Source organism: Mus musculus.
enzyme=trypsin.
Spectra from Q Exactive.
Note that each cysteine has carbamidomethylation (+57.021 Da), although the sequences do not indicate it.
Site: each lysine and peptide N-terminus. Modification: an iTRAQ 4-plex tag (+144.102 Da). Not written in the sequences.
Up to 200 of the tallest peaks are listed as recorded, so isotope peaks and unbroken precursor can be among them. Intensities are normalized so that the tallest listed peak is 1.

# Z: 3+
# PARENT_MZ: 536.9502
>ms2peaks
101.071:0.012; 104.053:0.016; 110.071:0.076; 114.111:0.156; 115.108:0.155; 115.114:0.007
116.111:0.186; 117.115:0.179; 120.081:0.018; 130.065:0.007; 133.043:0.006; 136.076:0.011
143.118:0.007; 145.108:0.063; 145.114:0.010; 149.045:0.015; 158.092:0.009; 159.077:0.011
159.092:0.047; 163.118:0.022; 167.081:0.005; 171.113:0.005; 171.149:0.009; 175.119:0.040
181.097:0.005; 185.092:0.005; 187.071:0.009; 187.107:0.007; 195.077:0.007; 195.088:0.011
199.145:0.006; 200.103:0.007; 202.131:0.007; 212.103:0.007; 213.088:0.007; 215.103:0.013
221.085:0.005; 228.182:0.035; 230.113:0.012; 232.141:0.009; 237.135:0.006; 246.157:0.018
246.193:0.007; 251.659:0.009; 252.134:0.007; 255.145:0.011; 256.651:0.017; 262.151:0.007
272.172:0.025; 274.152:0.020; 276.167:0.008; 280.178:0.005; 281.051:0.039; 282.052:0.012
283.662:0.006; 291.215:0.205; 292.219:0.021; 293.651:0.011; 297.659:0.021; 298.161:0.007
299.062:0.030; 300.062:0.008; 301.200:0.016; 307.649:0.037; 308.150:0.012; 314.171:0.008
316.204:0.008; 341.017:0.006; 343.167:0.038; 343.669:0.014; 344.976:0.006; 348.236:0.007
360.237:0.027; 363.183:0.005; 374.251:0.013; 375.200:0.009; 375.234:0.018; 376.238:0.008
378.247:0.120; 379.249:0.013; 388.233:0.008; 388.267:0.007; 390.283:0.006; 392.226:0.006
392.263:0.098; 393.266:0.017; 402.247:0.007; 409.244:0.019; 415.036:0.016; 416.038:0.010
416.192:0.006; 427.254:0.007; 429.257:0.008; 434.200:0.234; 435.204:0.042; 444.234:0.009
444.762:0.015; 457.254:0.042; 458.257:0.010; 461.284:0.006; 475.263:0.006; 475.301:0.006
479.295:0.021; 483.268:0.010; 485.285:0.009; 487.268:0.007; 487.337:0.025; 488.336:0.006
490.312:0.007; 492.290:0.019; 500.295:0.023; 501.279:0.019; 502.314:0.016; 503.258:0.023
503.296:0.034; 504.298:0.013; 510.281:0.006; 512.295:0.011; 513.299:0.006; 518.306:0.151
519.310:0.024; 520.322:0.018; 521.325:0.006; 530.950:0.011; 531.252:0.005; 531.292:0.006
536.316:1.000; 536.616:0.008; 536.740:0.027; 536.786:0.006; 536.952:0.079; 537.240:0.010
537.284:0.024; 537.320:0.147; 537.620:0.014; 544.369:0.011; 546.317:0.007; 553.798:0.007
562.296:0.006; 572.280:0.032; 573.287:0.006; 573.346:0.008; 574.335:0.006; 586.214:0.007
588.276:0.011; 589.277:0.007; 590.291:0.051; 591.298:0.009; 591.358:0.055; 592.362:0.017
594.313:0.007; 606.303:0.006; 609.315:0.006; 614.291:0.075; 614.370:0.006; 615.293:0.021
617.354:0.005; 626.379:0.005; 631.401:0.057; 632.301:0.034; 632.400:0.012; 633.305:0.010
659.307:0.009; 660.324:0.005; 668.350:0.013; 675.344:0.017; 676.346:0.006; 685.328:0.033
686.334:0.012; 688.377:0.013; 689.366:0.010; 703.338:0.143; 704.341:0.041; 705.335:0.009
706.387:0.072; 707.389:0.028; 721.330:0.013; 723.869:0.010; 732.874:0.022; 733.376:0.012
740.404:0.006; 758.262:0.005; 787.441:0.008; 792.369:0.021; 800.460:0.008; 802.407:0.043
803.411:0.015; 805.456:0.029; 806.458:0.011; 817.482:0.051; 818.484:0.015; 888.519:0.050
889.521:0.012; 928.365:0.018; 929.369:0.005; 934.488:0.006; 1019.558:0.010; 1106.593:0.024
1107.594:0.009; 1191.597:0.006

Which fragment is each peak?
175.12 → y1 +R
272.17 → y2 +P
544.37 → y3 +K
631.40 → y4 +S
316.20 → y4++
817.48 → y5 +W
409.24 → y5++
888.52 → y6 +A
444.76 → y6++
1019.56 → y7 +M
510.28 → y7++
1106.59 → y8 +S
553.80 → y8++
668.35 → y10++ +TQ
274.15 → b1 +E
375.20 → b2 +T
503.26 → b3 +Q
590.29 → b4 +S
721.33 → b5 +M
792.37 → b6 +A
158.09 → y1-NH3
255.15 → y2-NH3
614.37 → y4-NH3
800.46 → y5-NH3
501.28 → y7-H2O++
609.32 → y9-NH3++
572.28 → b4-H2O
246.16 → a1
475.26 → a3
562.30 → a4
530.95 → parent-H2O+++
536.95 → parent+++
546.32 → internal WSK
617.35 → internal AWSK
101.07 → imm. Q
104.05 → imm. M
159.09 → imm. W
145.11 → cleaved tag
114.11 → reporter ion
115.11 → reporter ion
115.11 → reporter ion
116.11 → reporter ion
117.12 → reporter ion
537.28 → parent+++ M+1
537.62 → parent+++ M+2
573.29 → b4-H2O M+1
591.30 → b4 M+1
632.40 → y4 M+1
818.48 → y5 M+1
889.52 → y6 M+1
1107.59 → y8 M+1

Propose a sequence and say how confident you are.
ETQSMAWSKPR, 99%